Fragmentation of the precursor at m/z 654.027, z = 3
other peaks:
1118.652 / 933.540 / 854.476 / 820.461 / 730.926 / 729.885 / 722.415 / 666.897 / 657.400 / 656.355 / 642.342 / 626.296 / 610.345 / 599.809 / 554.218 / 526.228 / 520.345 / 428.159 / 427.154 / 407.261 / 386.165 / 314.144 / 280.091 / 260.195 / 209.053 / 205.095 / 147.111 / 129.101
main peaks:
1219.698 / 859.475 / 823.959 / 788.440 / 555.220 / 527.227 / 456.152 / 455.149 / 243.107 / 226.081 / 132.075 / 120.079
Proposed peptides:
1) NQAADQITK[Carbamidomethyl]LYHLFLK (highly likely)
Modified residues: carbamidomethylation on K9
Molecular formula: C90H142N24O25
Calculated mass: 1959.0578 Da
Cleavages seen: 14 of 15
Protein: Succinate--CoA ligase [GDP-forming] subunit beta, mitochondrial (Suclg2, Q9Z2I8)
Organism: Mus musculus
Observed mass: 1959.059 Da
Order taken from the database: N1-Q2
Labelled peaks: 859.475 [y14^2+] | 823.959 [y13^2+] | 243.107 [b2] | 1219.698 [y9] | 120.079 [imm. F] | 226.081 [b2-NH3] | 788.440 [y12^2+] | 820.461 [y6] | 933.540 [y7] | 407.261 [y3] | 722.415 [y11-NH3^2+] | 260.195 [y2] | 147.111 [y1] | 657.400 [y5] | 314.144 [b3] | 129.101 [y1-H2O] | 1118.652 [y8] | 730.926 [y11^2+] | 520.345 [y4] | 666.897 [y10^2+] | 386.165 [int(QAAD)]

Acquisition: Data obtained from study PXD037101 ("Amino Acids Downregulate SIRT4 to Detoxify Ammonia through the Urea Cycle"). This one is from Mus musculus. The study asks how amino acids regulate ammonia removal and shows that SIRT4 removes lysine carbamylation from ornithine transcarbamylase (OTC K307) to inactivate it. These two runs are carbamyl-lysine-enriched peptide analyses of mouse liver, used to screen for carbamylated proteins. Recorded for this sample: material: liver; extract: carbamyl-lysine peptide immunoenrichment. Enzyme: trypsin. Spectra were acquired by HCD fragmentation; the instrument was Orbitrap Fusion Lumos.